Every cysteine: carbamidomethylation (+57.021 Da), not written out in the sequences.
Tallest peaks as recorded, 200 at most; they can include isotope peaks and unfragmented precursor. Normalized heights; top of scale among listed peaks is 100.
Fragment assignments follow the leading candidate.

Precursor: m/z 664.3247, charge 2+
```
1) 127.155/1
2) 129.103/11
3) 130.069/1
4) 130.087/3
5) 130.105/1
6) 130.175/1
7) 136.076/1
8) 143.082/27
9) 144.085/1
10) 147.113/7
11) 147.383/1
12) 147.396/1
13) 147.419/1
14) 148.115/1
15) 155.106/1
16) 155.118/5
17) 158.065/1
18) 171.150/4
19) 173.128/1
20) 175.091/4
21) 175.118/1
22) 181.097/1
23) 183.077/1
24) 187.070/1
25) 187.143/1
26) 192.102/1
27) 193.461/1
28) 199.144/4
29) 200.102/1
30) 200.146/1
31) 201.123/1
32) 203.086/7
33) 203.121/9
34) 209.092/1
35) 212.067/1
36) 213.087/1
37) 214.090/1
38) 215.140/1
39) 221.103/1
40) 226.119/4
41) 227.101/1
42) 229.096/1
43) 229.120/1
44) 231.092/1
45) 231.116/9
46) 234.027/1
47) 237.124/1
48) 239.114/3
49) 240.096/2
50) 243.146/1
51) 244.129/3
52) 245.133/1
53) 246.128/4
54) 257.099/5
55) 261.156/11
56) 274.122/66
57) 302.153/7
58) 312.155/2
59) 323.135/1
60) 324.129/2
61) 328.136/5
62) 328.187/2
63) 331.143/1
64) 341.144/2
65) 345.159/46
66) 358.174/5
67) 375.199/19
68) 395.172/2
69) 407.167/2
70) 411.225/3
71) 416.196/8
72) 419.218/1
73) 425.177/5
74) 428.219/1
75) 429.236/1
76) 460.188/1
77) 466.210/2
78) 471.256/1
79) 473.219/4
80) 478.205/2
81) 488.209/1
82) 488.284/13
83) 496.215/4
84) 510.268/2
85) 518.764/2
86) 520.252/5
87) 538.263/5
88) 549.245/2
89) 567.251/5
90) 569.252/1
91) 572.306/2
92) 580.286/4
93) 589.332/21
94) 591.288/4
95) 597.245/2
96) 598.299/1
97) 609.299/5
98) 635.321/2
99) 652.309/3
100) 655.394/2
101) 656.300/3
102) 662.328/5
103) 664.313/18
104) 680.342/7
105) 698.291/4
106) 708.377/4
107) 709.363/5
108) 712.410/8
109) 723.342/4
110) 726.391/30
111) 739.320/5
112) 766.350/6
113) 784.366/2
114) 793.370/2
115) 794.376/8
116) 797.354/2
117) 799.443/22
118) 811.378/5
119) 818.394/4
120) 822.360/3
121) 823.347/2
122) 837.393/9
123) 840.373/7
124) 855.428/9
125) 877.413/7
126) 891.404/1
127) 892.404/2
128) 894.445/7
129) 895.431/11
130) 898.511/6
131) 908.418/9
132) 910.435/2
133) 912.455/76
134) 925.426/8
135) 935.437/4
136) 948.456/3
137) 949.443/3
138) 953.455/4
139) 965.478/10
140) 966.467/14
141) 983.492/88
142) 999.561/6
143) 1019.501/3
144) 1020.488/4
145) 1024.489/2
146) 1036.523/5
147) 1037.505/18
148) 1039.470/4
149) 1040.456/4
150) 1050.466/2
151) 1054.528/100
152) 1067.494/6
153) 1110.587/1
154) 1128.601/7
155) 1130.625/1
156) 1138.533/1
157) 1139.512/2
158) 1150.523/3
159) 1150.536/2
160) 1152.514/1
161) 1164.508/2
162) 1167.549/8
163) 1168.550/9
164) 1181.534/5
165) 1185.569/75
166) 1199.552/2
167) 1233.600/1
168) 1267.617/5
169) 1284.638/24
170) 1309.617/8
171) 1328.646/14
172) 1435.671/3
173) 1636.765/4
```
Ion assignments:
1054.53  y10
983.49  y9
912.46  y8
1185.57  y11
274.12  b2
345.16  b3
726.39  y6
143.08  b1
589.33  y5
375.20  y3
1037.51  y10-NH3
966.47  y9-NH3
488.28  y4
129.10  y1-H2O
261.16  y2
895.43  y8-NH3
965.48  y9-H2O
1168.55  y11-NH3
855.43  y7
1167.55  y11-H2O
416.20  b4
894.45  y8-H2O
840.37  b8
203.09  MA internal
147.11  y1
1067.49  b10
1181.53  b11
1036.52  y10-H2O
739.32  b7
709.36  y6-NH3
425.18  GEHT internal
358.17  y3-NH3
935.44  b9-H2O
175.09  MA-CO internal
708.38  y6-H2O
473.22  b5
246.13  a2
953.46  b9
244.13  y2-NH3
130.09  y1-NH3
822.36  b8-H2O
239.11  HT internal
518.76  y10-H2O++
1164.51  b11-NH3
1050.47  b10-NH3
324.13  GEH internal
572.31  y5-NH3
331.14  MAAG internal
471.26  y4-NH3
200.10  AAG internal
428.22  y7++
419.22  y7-H2O++
243.15  y2-H2O
144.09  b1 M+1
187.07  GE internal
215.14  TI internal
130.11  y1-H2O M+1
245.13  y2-NH3 M+1
221.10  HT-H2O internal
187.14  TI-CO internal
Best candidate: [Carbamyl]-VMAAGEHTINNK
Assignment confidence: high, 85%
Modified residues: carbamylation on the N-terminus
Chemical formula: C54H90N18O19S
Cleavages seen: 11 of 11
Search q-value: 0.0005
Order taken from the database: none

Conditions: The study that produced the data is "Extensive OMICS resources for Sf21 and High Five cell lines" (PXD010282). The study covers Spodoptera frugiperda and Trichoplusia ni. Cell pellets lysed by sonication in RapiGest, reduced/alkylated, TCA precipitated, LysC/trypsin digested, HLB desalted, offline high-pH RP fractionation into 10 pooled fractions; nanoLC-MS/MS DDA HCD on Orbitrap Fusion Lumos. Experimental condition: strain: High Five; material: cells; extract: tryptic peptides, high pH reversed-phase prefractionated; method: MaxQuant Andromeda peak list, HCD FTMS. The sample was digested using trypsin. Fragment peaks have been charge-reduced to 1+ wherever their charge could be determined.